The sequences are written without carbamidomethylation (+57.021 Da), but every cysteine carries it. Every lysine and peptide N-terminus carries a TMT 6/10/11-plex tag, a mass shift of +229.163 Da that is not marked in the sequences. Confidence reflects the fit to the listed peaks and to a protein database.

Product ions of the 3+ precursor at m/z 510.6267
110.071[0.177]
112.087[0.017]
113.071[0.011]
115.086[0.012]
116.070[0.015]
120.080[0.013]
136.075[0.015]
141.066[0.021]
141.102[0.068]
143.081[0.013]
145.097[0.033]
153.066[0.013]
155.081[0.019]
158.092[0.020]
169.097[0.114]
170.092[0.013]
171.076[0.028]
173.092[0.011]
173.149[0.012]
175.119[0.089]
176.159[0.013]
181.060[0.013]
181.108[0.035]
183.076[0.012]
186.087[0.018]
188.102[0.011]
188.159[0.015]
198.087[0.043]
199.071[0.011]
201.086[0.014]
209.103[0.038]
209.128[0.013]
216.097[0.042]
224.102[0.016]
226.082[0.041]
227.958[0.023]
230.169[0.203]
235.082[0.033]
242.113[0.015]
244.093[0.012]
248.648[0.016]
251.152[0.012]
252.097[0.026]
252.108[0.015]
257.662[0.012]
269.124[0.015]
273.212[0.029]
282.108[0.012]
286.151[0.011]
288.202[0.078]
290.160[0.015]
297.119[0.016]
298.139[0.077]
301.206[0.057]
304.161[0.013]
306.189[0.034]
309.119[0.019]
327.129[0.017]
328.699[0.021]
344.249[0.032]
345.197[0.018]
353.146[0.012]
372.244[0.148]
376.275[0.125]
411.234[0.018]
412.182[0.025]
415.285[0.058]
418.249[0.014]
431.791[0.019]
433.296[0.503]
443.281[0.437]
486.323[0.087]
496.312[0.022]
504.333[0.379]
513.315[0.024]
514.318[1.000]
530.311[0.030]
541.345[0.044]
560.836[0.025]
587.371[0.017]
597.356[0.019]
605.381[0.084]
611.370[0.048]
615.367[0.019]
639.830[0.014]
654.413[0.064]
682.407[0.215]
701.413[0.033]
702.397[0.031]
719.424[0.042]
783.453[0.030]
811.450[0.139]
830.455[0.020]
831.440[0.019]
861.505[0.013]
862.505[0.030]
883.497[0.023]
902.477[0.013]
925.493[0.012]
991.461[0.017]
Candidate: AAAAPAENTAGK (confident, 99%)
PTMs: only the fixed ones | Error: -2.1 ppm | Bond coverage: 11 of 11 | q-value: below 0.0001 | Residues whose order the peaks leave open: none
Annotation: 376.275 is y1, 433.296 is y2, 504.333 is y3, 605.381 is y4, 719.424 is y5, 301.206 is b1, 372.244 is b2, 443.281 is b3, 514.318 is b4, 611.370 is b5, 682.407 is b6, 811.450 is b7, 925.493 is b8, 486.323 is y3-H2O, 587.371 is y4-H2O, 701.413 is y5-H2O, 702.397 is y5-NH3, 830.455 is y6-H2O, 831.440 is y6-NH3, 902.477 is y7-NH3, 496.312 is b4-H2O, 273.212 is a1, 344.249 is a2, 415.285 is a3, 654.413 is a6, 783.453 is a7, 115.086 is internal-AA-CO, 141.102 is internal-AP-CO, 143.081 is internal-AA, 145.097 is internal-TA-CO, 155.081 is internal-TA-H2O, 169.097 is internal-AP, 173.092 is internal-TA, 183.076 is internal-AE-H2O, 188.102 is internal-NT-CO, 198.087 is internal-NT-H2O, 201.086 is internal-AE, 216.097 is internal-NT, 226.082 is internal-EN-H2O, 244.093 is internal-EN, 298.139 is internal-PAE, 412.182 is internal-PAEN, 230.169 is tag ion

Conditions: The sample analysed here came from Drosophila melanogaster. The sample: material: embryos; time: 18-24 h after egg laying; extract: anti-HA immunoprecipitation; mixed conditions: BRWD3-HA IP and Oregon-R control IP, 3 replicates each. Enzyme: trypsin. Measured on Orbitrap Fusion (HCD).